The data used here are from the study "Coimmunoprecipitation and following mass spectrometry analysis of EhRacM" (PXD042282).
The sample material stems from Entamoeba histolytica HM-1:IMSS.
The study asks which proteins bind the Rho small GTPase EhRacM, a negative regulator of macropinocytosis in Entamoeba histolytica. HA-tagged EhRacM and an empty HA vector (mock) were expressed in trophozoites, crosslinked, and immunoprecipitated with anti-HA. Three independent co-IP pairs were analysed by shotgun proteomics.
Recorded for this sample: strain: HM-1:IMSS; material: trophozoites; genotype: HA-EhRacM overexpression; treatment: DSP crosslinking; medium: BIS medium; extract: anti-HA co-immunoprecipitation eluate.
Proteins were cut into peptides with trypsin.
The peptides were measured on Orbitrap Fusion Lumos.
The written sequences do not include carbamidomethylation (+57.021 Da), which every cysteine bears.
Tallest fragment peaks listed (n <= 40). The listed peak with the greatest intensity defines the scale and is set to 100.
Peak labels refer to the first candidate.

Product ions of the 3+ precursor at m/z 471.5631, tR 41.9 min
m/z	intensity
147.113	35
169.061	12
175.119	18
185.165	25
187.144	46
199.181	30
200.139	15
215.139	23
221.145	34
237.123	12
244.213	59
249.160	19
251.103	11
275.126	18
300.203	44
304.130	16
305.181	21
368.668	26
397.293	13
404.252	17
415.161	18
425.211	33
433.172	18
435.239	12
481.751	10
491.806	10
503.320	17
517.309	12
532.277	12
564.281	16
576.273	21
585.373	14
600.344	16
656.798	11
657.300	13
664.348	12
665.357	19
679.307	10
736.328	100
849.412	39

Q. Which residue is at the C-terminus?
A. Lysine, symbol K.

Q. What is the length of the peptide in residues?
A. The peptide is 12 residues long.

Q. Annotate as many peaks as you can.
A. y6 736.328 | y1 147.113 | y7++ 425.211 | y6++ 368.668 | b4-H2O 433.172 | y4 564.281 | b2-H2O 169.061 | y3 435.239 | y9++ 532.277 | y8++ 481.751 | y5 679.307

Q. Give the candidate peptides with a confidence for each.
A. {"EGYTLIGDECKK": 0.99}